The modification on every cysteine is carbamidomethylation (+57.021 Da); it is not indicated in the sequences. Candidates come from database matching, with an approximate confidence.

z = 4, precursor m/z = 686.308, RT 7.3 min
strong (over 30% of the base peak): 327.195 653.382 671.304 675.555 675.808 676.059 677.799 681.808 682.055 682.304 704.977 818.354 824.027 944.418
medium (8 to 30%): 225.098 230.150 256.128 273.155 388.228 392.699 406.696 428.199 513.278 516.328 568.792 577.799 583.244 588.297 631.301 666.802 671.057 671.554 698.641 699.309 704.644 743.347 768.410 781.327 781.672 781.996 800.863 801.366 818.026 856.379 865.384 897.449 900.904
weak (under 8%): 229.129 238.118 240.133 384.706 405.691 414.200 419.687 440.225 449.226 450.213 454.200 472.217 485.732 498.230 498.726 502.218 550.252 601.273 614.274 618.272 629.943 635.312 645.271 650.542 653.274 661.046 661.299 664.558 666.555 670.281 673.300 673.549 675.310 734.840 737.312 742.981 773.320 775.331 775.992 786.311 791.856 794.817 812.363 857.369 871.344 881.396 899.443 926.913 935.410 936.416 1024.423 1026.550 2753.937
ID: [+43.0058]-TKKDDSHSAEDSEDEKEDHKNVR
Conf.: 90%
Calculated mass: 2741.2125 Da | Explained intensity: 54% | Backbone bonds with an ion: 16 of 22 | Protein: Nuclear ubiquitous casein and cyclin-dependent kinase substrate 1 (NUCKS1, Q9H1E3) | Species: Homo sapiens | Neutral mass: 2741.203 Da | Order taken from the database: T1-K2, S6-H7, S12-E13, N21-R23
Marked peaks: precursor-NH3++++ 13C = 682.304, precursor-NH3++++ = 682.055, y21+++ = 824.027, y5+ = 653.382, y16++ = 944.418, y18+++ 13C = 704.977, y5++ = 327.195, precursor-H2O++++ = 681.808, y15++ = 900.904, y12++ = 743.347, y9++ = 577.799, y18+++ = 704.644, y20+++ = 781.327, y8++ = 513.278, y14++ = 865.384, y3+ = 388.228, y13++ 13C = 801.366, y4+ = 516.328, y7+ = 897.449, b5+ = 631.301, y6+ = 768.410, y13++ = 800.863, b2+ = 273.155, SH internal = 225.098, y14-H2O++ = 856.379, y9-H2O++ = 568.792, b7++ = 428.199, b2-NH3+ = 256.128, y21++++ = 618.272, b14-NH3++ = 786.311, b14++ = 794.817, y6++ = 384.706, y16-H2O++ = 935.410, y13-H2O++ = 791.856, b19+++ = 742.981, b5-NH3+ = 614.274, y10++ = 635.312, b9-NH3++ = 498.726, b7-NH3++ = 419.687, y12-NH3++ = 734.840, y7++ = 449.226, y7-H2O++ = 440.225, b9-H2O++ = 498.230, y16+++ = 629.943, b13++ = 737.312

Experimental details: The sample was prepared from Homo sapiens. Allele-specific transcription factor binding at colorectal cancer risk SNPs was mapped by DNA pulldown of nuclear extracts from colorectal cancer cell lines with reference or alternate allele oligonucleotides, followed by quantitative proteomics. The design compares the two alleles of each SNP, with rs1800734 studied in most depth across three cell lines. Sample conditions: strain: LoVo. Protease used: trypsin. The fragments were produced by HCD.